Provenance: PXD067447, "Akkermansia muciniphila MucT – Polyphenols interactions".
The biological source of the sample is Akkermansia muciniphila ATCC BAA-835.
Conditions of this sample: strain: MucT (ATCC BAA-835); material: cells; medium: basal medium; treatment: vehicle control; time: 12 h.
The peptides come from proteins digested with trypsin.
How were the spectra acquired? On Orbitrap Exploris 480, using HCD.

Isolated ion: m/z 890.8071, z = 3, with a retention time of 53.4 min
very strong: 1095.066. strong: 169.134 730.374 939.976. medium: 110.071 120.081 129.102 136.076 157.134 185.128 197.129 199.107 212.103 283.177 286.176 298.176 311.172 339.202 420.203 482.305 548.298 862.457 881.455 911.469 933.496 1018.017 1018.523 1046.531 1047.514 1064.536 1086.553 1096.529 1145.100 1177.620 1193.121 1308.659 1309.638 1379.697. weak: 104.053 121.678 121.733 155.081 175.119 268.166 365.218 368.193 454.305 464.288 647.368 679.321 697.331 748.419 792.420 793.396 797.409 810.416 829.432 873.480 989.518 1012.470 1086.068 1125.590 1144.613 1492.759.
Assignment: AITPVPGGVGPMTIAMLMANTVKAC(pam)R - medium
Measured neutral mass: 2669.399 Da
Ions assigned: {"175.12": "y1", "420.20": "y3", "548.30": "y4", "647.37": "y5", "748.42": "y6", "862.46": "y7", "933.50": "y8", "1064.54": "y9", "1177.62": "y10", "1308.66": "y11", "1379.70": "y12", "797.41": "y14++", "911.47": "y16++", "939.98": "y17++", "989.52": "y18++", "1018.02": "y19++", "1046.53": "y20++", "1095.07": "y21++", "1193.12": "y23++", "829.43": "y24+++", "185.13": "b2", "286.18": "b3", "1047.51": "y9-NH3", "1086.55": "y21-NH3++", "268.17": "b3-H2O", "365.22": "b4-H2O", "464.29": "b5-H2O", "157.13": "a2", "155.08": "int(PG)", "169.13": "int(PV-CO)", "197.13": "int(PV)", "199.11": "int(TP)", "212.10": "int(PGG)", "298.18": "int(TPV)", "311.17": "int(VPGG)", "368.19": "int(PGGVG)", "104.05": "M immonium", "1018.52": "y19++ isotope"}